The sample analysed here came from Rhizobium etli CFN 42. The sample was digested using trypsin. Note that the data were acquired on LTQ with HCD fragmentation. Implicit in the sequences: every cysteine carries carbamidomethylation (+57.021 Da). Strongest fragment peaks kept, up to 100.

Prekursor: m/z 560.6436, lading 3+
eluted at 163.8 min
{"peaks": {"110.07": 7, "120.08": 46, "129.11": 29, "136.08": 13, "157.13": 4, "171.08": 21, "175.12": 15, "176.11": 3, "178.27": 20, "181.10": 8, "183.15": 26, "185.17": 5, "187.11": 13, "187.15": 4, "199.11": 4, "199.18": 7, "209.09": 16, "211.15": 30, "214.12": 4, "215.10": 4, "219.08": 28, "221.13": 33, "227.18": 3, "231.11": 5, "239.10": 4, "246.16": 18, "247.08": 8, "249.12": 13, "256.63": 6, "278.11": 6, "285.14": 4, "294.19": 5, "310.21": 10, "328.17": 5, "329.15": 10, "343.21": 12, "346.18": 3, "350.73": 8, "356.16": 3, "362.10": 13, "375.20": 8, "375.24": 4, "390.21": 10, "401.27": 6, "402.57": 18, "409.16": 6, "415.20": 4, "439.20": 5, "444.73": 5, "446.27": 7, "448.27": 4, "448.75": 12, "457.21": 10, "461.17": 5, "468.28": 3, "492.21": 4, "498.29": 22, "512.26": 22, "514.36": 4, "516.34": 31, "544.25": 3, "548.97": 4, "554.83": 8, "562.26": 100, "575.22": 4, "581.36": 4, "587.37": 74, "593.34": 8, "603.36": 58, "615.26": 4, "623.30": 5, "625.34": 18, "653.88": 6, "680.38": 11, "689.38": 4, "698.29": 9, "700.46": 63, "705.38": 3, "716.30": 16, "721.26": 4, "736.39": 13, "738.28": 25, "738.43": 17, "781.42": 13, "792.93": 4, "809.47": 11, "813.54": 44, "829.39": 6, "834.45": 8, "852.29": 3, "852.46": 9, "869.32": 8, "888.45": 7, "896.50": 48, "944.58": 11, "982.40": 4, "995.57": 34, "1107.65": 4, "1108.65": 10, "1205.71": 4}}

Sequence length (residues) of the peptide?
It contains 15 residues.

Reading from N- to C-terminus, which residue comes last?
Arginine (R).

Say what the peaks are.
ion	m/z
y1	175.12
y2	246.16
y3	375.20
y4	512.26
y4²⁺	256.63
y5	625.34
y6	738.43
y7	809.47
y8	896.50
y8²⁺	448.75
y9	995.57
y9²⁺	498.29
y10	1108.65
y10²⁺	554.83
y11	1205.71
y11²⁺	603.36
y12²⁺	653.88
b2-H2O	209.09
b3-H2O	356.16
b4-H2O	457.21
a2	199.11
a3	346.18
int. PLV	310.21
int. PLVSA	468.28
H immonium	110.07
F immonium	120.08

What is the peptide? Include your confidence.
{"EPFTPLVSALLHEAR": "almost certain"}
Probably co-isolated: HFAGSDTLATSFALSR (3+, m/z 560.95): b2 285.14, y3 375.24, y4 446.27, y5 593.34, b6 615.26, y6 680.38, b7 716.30, y7 781.42, b8 829.39, y8 852.46